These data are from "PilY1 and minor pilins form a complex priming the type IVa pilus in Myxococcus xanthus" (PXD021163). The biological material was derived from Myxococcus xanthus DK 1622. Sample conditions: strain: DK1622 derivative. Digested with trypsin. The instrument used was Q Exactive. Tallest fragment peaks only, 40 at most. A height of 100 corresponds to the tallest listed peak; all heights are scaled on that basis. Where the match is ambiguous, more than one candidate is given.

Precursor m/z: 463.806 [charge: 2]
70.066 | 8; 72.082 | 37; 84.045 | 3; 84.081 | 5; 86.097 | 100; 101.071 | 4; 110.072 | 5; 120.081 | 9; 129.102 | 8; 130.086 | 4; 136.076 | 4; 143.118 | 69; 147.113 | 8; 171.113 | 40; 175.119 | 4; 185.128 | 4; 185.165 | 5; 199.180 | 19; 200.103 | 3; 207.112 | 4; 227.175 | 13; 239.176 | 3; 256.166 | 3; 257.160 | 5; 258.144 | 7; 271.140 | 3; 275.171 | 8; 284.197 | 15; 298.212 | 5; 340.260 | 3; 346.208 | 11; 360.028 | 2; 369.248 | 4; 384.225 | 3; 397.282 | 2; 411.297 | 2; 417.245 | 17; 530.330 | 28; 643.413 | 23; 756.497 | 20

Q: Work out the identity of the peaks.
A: 147.113 -> y1 +K | 275.171 -> y2 +Q | 346.208 -> y3 +A | 417.245 -> y4 +A | 530.330 -> y5 +L | 643.413 -> y6 +L | 756.497 -> y7 +I | 171.113 -> b2 +AV | 284.197 -> b3 +I | 397.282 -> b4 +L | 129.102 -> y1-H2O | 130.086 -> y1-NH3 | 257.160 -> y2-H2O | 258.144 -> y2-NH3 | 143.118 -> a2 | 185.128 -> int(LA) | 199.180 -> int(IL-CO) | 200.103 -> int(AQ) | 227.175 -> int(IL) | 256.166 -> int(LAA) | 271.140 -> int(AAQ) | 298.212 -> int(LLA) | 340.260 -> int(ILL) | 369.248 -> int(LLAA) | 384.225 -> int(LAAQ) | 411.297 -> int(ILLA) | 72.082 -> V immonium | 84.045 -> Q-NH3 immonium | 84.081 -> K-NH3 immonium | 86.097 -> L/I immonium | 101.071 -> Q immonium

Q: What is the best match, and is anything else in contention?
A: AVILLAAQK, confident

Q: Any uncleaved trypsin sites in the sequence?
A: Missed cleavages: none.